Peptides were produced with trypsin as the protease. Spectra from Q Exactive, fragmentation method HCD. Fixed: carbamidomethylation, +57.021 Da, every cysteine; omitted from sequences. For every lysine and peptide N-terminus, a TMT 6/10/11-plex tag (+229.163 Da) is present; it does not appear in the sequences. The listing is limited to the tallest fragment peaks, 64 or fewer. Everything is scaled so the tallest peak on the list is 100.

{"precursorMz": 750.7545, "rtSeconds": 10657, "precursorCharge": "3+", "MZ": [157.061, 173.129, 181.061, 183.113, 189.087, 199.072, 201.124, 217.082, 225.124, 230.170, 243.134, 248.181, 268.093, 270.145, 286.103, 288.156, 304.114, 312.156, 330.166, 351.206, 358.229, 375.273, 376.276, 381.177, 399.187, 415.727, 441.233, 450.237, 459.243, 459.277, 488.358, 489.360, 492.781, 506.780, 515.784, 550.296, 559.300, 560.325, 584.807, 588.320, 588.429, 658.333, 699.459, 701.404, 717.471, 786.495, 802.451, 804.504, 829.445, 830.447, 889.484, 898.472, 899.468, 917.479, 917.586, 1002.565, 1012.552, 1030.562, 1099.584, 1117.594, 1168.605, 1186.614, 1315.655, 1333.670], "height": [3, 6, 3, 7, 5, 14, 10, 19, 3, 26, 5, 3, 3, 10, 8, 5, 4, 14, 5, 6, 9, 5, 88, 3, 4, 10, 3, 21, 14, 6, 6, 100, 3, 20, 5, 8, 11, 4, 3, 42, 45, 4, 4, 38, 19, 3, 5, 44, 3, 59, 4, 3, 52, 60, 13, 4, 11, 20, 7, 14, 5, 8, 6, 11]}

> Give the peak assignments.
  376.276 y1 +K
  489.360 y2 +L
  588.429 y3 +V
  717.471 y4 +E
  804.504 y5 +S
  917.586 y6 +L
  358.229 b1 +Q
  459.277 b2 +T
  588.320 b3 +E
  701.404 b4 +L
  830.447 b5 +E
  917.479 b6 +S
  1030.562 b7 +L
  1117.594 b8 +S
  1333.670 b10 +SE
  699.459 y4-H2O
  786.495 y5-H2O
  899.468 b6-H2O
  1012.552 b7-H2O
  1099.584 b8-H2O
  1186.614 b9-H2O
  1315.655 b10-H2O
  560.325 a3
  802.451 a5
  889.484 a6
  1002.565 a7
  173.129 int(SL-CO)
  183.113 int(SL-H2O)
  189.087 int(ES-CO)
  199.072 int(ES-H2O)
  201.124 int(SL)
  217.082 int(ES)
  225.124 int(EL-H2O)
  243.134 int(EL)
  270.145 int(SLS-H2O)
  286.103 int(SSE-H2O)
  288.156 int(SLS)
  304.114 int(SSE)
  312.156 int(LES-H2O)
  330.166 int(LES)
  230.170 tag ion

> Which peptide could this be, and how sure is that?
QTELESLSSELSEVLK [99%]

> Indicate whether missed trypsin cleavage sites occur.
None present.